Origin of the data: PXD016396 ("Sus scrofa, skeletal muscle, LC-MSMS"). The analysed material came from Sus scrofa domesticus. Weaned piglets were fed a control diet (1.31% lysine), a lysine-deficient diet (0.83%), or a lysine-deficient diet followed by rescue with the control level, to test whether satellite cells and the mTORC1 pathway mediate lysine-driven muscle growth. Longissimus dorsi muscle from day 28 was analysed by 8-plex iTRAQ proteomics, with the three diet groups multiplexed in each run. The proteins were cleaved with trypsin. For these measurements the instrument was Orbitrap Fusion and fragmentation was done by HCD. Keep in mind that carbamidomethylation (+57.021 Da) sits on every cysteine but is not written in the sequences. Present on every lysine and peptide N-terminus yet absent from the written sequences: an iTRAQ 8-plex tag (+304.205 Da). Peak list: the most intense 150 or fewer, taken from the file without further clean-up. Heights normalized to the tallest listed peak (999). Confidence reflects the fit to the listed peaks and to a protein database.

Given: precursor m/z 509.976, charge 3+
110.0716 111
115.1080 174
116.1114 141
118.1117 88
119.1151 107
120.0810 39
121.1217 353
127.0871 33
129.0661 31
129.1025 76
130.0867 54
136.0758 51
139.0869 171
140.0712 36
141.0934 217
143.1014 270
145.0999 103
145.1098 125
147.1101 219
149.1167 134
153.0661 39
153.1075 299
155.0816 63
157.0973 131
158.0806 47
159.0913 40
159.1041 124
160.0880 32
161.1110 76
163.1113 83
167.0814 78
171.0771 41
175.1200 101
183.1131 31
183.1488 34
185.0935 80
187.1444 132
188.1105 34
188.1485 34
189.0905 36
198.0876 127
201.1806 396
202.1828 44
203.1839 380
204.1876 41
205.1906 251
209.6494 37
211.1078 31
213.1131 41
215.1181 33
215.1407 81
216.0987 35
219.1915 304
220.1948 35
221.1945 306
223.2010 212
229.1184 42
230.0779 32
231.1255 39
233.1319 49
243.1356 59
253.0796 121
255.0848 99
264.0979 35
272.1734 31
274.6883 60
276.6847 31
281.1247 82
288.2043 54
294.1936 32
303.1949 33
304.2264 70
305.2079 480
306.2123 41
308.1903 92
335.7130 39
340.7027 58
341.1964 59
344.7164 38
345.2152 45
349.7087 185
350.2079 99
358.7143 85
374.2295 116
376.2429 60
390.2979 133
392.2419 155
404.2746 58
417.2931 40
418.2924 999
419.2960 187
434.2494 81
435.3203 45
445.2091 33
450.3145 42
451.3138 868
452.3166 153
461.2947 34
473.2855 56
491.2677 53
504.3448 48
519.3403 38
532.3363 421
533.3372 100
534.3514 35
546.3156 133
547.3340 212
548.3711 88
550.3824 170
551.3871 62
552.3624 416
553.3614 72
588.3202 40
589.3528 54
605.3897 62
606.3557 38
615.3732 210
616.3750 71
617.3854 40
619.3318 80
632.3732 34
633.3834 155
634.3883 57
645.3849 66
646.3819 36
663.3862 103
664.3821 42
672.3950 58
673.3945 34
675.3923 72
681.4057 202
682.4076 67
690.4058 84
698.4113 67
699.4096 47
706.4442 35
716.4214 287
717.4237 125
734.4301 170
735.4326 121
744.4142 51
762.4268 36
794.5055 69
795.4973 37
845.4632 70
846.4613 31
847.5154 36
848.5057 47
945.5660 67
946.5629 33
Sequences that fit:
  INTTLETK (99%)
Share of listed intensity explained: 37%
Order not shown by the fragments: none
Interpreted peaks: 115.1080 reporter ion; 116.1114 reporter ion; 118.1117 reporter ion; 119.1151 reporter ion; 121.1217 reporter ion; 276.6847 y(2)++; 390.2979 a(1); 418.2924 b(1); 419.2960 b(1) isotope; 451.3138 y(1); 452.3166 y(1) isotope; 504.3448 a(2); 532.3363 b(2); 533.3372 b(2) isotope; 534.3514 y(2)-H2O; 552.3624 y(2); 553.3614 y(2) isotope; 605.3897 a(3); 615.3732 b(3)-H2O; 616.3750 b(3)-H2O isotope; 633.3834 b(3); 634.3883 b(3) isotope; 663.3862 y(3)-H2O; 681.4057 y(3); 682.4076 y(3) isotope; 716.4214 b(4)-H2O; 717.4237 b(4)-H2O isotope; 734.4301 b(4); 735.4326 b(4) isotope; 847.5154 b(5)